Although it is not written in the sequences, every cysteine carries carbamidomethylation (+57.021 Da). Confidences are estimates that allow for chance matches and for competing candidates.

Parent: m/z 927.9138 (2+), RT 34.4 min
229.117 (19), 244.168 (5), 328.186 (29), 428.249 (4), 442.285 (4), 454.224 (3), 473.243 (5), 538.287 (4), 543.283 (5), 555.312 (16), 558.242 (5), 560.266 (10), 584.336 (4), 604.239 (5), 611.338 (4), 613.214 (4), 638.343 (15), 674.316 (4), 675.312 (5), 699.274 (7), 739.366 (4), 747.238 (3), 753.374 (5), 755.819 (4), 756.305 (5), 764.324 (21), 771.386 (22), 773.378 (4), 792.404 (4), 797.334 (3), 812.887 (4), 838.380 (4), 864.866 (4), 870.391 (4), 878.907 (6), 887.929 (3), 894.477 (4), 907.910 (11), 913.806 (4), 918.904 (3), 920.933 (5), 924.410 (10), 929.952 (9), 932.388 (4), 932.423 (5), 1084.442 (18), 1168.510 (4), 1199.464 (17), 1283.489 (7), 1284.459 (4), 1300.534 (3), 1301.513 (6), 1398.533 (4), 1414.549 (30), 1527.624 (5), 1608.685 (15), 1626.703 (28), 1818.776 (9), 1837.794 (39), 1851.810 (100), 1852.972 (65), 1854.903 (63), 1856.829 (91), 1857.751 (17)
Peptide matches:
* VEVINTDCSYNSNDPK: 0.99
Mods: only the fixed ones
Molecular formula: C76H119N21O31S
Monoisotopic mass: 1853.8102 Da
Share of listed intensity explained: 37%
Precursor neutral mass: 1853.813 Da
Stretches of unproven order: V1-E2, S9-Y10, N13-D14, P15-K16
Annotation: {"b2": 229.117, "y2": 244.168, "b3": 328.186, "internal VINT": 428.249, "y4": 473.243, "b5-NH3": 538.287, "b5": 555.312, "y5": 560.266, "b6-H2O": 638.343, "y6": 674.316, "y12-NH3 2+": 699.274, "b7-H2O": 753.374, "y13-NH3 2+": 755.819, "y13 2+": 764.324, "b7": 771.386, "precursor-H2O 2+": 918.904, "y8": 924.410, "y9": 1084.442, "y10": 1199.464, "y11-NH3": 1283.489, "y11": 1300.534, "y12": 1414.549, "y13": 1527.624, "y14-H2O": 1608.685, "y14": 1626.703}

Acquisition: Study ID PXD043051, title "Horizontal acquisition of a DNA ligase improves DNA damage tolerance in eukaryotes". The biological material was derived from Adineta vaga. Sample conditions: material: whole animal soluble protein extract. Peptides were generated by digestion with trypsin. Mass spectrometer: timsTOF Pro.